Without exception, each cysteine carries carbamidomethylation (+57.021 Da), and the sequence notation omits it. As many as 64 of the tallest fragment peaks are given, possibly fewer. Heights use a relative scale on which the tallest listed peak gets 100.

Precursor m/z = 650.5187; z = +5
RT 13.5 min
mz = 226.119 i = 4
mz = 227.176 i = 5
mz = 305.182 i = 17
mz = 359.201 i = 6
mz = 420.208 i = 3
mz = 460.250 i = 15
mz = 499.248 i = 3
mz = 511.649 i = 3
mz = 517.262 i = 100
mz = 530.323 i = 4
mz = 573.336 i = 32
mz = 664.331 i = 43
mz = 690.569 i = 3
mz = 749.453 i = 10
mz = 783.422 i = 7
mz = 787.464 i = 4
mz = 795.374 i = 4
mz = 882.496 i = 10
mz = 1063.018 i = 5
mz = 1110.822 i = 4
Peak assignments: 305.182: y3 +GTK | 420.208: y4 +D | 517.262: y5 +P | 664.331: y6 +F | 795.374: y7 +M | 783.422: b7 | 882.496: b8 +V | 499.248: y5-H2O
Peptide call: TLLKPDDVM[Oxidation]DGVASM[Oxidation]IHEVGIEAMFPDGTK
How sure: tentative
Next best: TLLKPDDVMDGVASM[Oxidation]IHEVGIEAM[Oxidation]FPDGTK (speculative); TLLKPDDVM[Oxidation]DGVASMIHEVGIEAM[Oxidation]FPDGTK (speculative)
Localization is not certain.
Likely co-fragmented peptide: LIADSIAMFEATLITPSR (3+, m/z 650.35): 227.176: b2 | 359.201: y3 | 460.250: y4 | 573.336: y5 | 787.464: y7

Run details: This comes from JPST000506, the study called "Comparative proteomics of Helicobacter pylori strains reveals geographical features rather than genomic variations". The sample: organism: Helicobacter pylori. The digestion used trypsin.